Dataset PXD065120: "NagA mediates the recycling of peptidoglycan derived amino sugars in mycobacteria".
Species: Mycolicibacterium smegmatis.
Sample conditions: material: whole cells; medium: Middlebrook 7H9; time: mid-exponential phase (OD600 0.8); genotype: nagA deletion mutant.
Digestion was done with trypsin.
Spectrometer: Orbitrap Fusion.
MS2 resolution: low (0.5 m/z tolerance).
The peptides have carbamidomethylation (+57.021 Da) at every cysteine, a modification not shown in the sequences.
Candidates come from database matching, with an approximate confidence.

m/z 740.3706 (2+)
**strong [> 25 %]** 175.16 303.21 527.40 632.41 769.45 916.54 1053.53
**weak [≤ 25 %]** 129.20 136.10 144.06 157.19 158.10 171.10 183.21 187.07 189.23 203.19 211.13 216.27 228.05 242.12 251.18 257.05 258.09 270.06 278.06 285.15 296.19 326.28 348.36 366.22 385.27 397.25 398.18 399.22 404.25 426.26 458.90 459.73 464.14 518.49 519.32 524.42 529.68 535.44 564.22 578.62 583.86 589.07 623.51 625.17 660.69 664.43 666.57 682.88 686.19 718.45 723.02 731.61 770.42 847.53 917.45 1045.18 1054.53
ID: DTPLHFHLSEQR
Probability correct: 0.99
Mods: none | Elemental formula: C65H98N20O20 | Precursor mass error: +0.0 ppm | Cleavages seen: 9 of 11 | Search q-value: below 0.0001 | From protein: Formiminoglutamate deiminase (hutF, A0QRN5) | Position in protein: 222-233 | Organism: Mycolicibacterium smegmatis | Measured neutral mass: 1478.727 Da | Residues whose order the peaks leave open: T2-P3, S9-E10
Annotation:
* 157.19 = y1-H2O
* 158.10 = y1-NH3
* 175.16 = y1
* 189.23 = a2
* 285.15 = y2-H2O
* 296.19 = b3-H2O
* 303.21 = y2
* 385.27 = y6++
* 399.22 = a4
* 458.90 = y7++
* 518.49 = y8-H2O++
* 519.32 = y4
* 527.40 = y8++
* 564.22 = b5
* 583.86 = y9++
* 623.51 = y10-H2O++
* 632.41 = y5
* 682.88 = y11++
* 731.61 = parent-H2O++
* 769.45 = y6
* 770.42 = y6 isotope
* 916.54 = y7
* 917.45 = y7 isotope
* 1053.53 = y8
* 1054.53 = y8 isotope